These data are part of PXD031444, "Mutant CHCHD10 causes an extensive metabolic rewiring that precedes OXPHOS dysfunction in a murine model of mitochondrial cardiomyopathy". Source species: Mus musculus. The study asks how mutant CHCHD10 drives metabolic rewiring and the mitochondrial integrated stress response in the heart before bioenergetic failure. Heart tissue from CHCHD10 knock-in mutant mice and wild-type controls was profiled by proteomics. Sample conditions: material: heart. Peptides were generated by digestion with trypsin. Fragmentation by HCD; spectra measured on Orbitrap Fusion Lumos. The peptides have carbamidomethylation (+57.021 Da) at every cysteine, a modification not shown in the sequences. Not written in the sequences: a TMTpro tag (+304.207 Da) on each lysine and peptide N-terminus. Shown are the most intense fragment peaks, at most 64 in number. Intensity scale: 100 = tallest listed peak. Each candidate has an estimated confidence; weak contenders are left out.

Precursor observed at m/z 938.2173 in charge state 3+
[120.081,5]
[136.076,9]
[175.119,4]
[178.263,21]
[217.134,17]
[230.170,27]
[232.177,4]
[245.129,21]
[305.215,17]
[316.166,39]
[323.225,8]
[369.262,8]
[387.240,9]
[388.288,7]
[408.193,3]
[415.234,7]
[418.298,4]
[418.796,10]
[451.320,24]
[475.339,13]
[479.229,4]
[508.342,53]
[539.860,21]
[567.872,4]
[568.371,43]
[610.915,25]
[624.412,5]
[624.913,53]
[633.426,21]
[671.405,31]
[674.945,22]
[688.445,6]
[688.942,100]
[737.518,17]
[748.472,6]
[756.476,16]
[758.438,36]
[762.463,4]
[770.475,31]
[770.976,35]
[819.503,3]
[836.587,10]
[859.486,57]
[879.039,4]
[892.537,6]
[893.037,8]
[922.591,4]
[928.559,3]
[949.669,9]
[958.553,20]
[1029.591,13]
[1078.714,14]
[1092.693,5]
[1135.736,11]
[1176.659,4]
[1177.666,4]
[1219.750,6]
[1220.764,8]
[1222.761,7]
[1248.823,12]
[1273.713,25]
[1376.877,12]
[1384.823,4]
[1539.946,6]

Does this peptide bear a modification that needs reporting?
No.

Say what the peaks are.
120.081 is imm. F, 136.076 is imm. Y, 217.134 is int PF-CO, 245.129 is int PF, 305.215 is tag ion, 316.166 is int PFA, 369.262 is b1++, 408.193 is int YPF, 415.234 is int PFAV, 418.796 is b2++, 451.320 is y1, 475.339 is b3++, 479.229 is int YPFA, 508.342 is y2, 539.860 is b4++, 568.371 is b5++, 624.913 is b6++, 671.405 is y3, 688.942 is b7++, 737.518 is b1, 758.438 is y4, 770.475 is b8++, 770.976 is b8++ M+1, 836.587 is b2, 859.486 is y5, 892.537 is b10++, 893.037 is b10++ M+1, 949.669 is b3, 958.553 is y6, 1029.591 is y7, 1078.714 is b4, 1135.736 is b5, 1176.659 is y8, 1177.666 is y8 M+1, 1248.823 is b6, 1273.713 is y9, 1376.877 is b7, 1539.946 is b8

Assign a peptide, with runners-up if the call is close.
1. KVLEGLQYPFAVTSYGK | very high, 99%

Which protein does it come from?
Nidogen-1 (Nid1, P10493), residues 1143 to 1159.